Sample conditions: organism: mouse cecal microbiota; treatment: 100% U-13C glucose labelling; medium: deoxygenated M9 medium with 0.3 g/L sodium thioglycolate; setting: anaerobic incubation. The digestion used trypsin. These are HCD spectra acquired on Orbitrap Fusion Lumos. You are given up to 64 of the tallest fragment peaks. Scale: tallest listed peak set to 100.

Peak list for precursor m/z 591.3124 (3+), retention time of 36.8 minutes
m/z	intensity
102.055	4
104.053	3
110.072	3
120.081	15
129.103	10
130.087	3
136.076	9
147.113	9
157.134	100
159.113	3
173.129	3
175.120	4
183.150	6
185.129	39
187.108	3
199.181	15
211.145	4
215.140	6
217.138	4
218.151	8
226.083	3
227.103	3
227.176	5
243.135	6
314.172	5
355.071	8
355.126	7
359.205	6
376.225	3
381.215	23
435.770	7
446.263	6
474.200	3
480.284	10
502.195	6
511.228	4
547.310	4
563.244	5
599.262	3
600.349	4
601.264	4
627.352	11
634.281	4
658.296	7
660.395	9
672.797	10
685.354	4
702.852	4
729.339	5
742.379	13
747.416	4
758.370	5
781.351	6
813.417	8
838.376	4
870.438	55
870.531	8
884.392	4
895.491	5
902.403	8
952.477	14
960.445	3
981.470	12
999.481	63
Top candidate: ENERFPEPIITPTTK (90%)
Elemental formula: C79H126N20O26 | Calculated monoisotopic mass: 1770.9152 Da | Mass error: +0.1 ppm | Intensity explained: 18% | Bond coverage: 5 of 14 | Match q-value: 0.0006 | Observed mass: 1770.915 Da | Stretches of unproven order: E1-E7, P8-I9, P12-T14
Explained peaks: 147.113 = y1; 446.263 = y4; 547.310 = y5; 660.395 = y6; 870.531 = y8; 435.770 = y8 2+; 902.403 = b7; 813.417 = b14 2+; 129.103 = y1-H2O; 130.087 = y1-NH3; 226.083 = b2-H2O; 355.126 = b3-H2O; 511.228 = b4-H2O; 658.296 = b5-H2O; 884.392 = b7-H2O; 102.055 = a1; 120.081 = imm F
Likely interfering peptide: ALEGADFVYAK [z=2] - 185.129 = b2; 218.151 = y2; 314.172 = b3; 381.215 = y3; 480.284 = y4; 627.352 = y5; 742.379 = y6; 870.438 = y8; 999.481 = y9